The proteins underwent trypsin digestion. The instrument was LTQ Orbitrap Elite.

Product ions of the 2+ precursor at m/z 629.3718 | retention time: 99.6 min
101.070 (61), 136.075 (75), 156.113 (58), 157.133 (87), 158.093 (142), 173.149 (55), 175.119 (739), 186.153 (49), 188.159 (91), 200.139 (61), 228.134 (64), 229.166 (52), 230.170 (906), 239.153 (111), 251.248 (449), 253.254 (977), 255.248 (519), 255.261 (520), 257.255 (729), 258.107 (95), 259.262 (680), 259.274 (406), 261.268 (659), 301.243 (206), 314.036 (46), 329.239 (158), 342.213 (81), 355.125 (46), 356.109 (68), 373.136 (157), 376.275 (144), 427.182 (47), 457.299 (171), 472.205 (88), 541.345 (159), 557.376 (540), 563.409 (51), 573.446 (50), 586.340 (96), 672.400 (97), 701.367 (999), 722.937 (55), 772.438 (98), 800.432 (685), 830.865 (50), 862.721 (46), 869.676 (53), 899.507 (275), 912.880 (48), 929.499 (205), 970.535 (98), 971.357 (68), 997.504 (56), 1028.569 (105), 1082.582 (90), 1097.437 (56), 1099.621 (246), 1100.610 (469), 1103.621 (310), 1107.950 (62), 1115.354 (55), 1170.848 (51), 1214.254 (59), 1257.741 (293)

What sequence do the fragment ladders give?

From precursor m/z 629.3718 and charge 2+, the neutral mass comes to 1256.729 Da.

The y series goes from the C-terminus, and its starting value is water plus a proton (19.018):
y1 175.119: +156.101 = R
y(n) 557.376: +382.257 = a stretch of undetermined residues
y(n) 672.400: +115.024 = D
y(n) 929.499: +257.099 = perhaps A + W, or C(+57.02) + P, or E + Q (order unknown)
Whole peptide (MH+) minus the last y ion: 328.24 = V with the terminal +229.16

b series, N-terminal end first, starting from the mass of a proton (1.007):
b1 329.239: +328.232 = V with the terminal +229.16
b2 457.299: +128.060 = Q
b3 586.340: +129.041 = E
b4 701.367: +115.027 = D
b5 800.432: +99.065 = V
b6 899.507: +99.075 = V
b7 970.535: +71.028 = A
MH+ - H2O - last b ion: 269.19 = perhaps L/I + R (order unknown)

The complement of y 175.119 lies 113.09 from b 970.535: L/I

The match is the peptide (tmt)-VQEDVVALR. Its calculated mass is 1256.729 Da. Note that the steps do not separate L from I.

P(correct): 0.99
Fragment annotation:
* 701.367 = b(4)
* 230.170 = whole tag
* 175.119 = y(1)
* 800.432 = b(5)
* 557.376 = y(5)
* 1257.741 = p
* 899.507 = b(6)
* 301.243 = a(1)
* 929.499 = y(8)
* 457.299 = b(2)
* 329.239 = b(1)
* 373.136 = internal QED
* 158.093 = y(1)-NH3
* 772.438 = a(5)
* 970.535 = b(7)
* 672.400 = y(6)
* 586.340 = b(3)
* 472.205 = internal QEDV
* 342.213 = y(3)-NH3
* 101.070 = Q immonium
* 355.125 = internal QED-H2O